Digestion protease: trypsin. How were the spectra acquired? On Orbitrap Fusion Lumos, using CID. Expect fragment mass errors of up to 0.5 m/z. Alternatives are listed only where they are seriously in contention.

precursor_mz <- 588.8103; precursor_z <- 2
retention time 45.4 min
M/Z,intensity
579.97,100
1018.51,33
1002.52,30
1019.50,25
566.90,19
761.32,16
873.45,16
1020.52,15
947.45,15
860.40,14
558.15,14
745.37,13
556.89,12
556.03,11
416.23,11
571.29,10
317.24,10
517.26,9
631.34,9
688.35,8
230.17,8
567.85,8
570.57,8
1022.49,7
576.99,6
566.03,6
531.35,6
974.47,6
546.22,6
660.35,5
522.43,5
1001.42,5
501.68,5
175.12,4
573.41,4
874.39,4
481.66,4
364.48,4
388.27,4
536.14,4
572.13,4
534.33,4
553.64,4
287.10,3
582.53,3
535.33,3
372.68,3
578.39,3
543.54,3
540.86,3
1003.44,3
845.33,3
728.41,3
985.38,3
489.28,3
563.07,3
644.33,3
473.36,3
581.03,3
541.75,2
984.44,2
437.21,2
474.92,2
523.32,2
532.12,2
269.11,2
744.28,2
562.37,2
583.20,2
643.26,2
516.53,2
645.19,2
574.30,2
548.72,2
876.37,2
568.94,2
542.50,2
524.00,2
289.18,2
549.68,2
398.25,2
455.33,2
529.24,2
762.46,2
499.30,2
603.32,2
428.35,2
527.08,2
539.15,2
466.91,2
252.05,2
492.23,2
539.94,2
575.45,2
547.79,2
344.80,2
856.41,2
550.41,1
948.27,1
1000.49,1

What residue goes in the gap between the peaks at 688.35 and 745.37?
Taking the difference yields 57.02, in agreement with glycine (G), residue mass 57.02.

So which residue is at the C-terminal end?
Arginine, symbol R.

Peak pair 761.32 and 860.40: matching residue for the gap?
The spacing comes out at 99.08. That corresponds to valine (V), residue mass 99.07.

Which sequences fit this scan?
[+229.1629]-SVTNGGQER, 99%

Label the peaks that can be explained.
y1 (175.12) | y2-NH3 (287.10) | b1 (317.24) | a2 (388.27) | b2 (416.23) | b3 (517.26) | y5 (546.22) | prec-H2O++ (579.97) | b4 (631.34) | y6-NH3 (643.26) | b5 (688.35) | b6-NH3 (728.41) | y7-NH3 (744.28) | b6 (745.37) | y7 (761.32) | y7 isotope (762.46) | y8 (860.40) | b7 (873.45) | b7 isotope (874.39) | a8 (974.47) | b8-H2O (984.44) | b8-NH3 (985.38) | b8 (1002.52) | b8 isotope (1003.44)

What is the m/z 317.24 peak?
The ion observed at m/z 317.24 is b1. It represents the first residue (S), charge 1+.